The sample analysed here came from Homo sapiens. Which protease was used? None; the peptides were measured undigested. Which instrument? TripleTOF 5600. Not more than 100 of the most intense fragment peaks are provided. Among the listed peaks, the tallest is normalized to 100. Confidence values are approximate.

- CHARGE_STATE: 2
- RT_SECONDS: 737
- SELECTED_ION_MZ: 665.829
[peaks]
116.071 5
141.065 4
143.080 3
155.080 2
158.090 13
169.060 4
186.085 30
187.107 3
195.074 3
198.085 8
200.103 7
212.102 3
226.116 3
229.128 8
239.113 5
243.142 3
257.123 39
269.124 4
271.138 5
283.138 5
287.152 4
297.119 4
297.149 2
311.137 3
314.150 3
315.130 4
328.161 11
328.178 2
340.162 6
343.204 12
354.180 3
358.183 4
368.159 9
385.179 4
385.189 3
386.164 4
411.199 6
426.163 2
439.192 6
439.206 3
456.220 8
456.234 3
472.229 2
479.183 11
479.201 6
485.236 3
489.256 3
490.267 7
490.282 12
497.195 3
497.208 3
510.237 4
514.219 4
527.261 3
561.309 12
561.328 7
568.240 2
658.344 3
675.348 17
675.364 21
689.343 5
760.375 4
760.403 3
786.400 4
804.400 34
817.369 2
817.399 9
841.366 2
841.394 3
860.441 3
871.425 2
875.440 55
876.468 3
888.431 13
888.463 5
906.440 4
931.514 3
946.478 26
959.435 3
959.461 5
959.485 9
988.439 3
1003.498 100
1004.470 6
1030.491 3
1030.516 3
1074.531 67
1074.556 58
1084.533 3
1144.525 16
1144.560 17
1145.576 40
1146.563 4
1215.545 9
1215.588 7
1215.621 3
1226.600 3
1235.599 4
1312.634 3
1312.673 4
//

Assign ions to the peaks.
116.071 (y1) | 143.080 (int(AA)) | 158.090 (a2) | 169.060 (b2-NH3) | 186.085 (b2) | 187.107 (y2) | 200.103 (int(AAG)) | 229.128 (a3) | 239.113 (b3-H2O) | 257.123 (b3) | 271.138 (int(AAAG)) | 297.119 (int(AEN-H2O)) | 311.137 (b4-NH3) | 315.130 (int(AEN)) | 328.161 (b4) | 343.204 (y3) | 368.159 (b5-NH3) | 385.179 (b5) | 386.164 (int(AAEN)) | 439.192 (b6-NH3) | 456.220 (b6) | 489.256 (int(NAFR)) | 490.282 (y4) | 510.237 (b7-NH3) | 527.261 (b7) | 561.309 (y5) | 675.364 (y6) | 786.400 (y7-H2O) | 804.400 (y7) | 841.366 (b10) | 875.440 (y8) | 946.478 (y9) | 988.439 (b11) | 1003.498 (y10) | 1074.531 (y11) | 1144.560 (b12) | 1145.576 (y12) | 1215.588 (b13)

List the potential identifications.
NAAAGAAENAFRAP, 99%

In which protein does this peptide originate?
Secretory carrier-associated membrane protein 3 (SCAMP3, O14828), residues 334 to 347.

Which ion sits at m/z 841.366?
At m/z 841.366: b10, corresponding to the first 10 residues (NAAAGAAENA), charge 1+.

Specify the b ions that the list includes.
b2, b3, b4, b5, b6, b7, b10, b11, b12 and b13.